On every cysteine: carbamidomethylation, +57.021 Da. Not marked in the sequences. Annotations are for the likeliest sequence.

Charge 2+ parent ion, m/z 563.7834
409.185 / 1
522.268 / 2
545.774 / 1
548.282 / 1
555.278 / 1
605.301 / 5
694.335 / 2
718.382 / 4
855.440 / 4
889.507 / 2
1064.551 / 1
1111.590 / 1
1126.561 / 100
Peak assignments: none
Call: none found

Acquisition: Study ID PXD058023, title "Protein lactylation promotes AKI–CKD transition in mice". The sample was taken from Mus musculus. Sample conditions: material: kidney. The peptides result from digestion with trypsin. MS/MS acquired on timsTOF Pro. Multiply charged fragments may be listed at their singly charged m/z, since the data were charge-deconvoluted.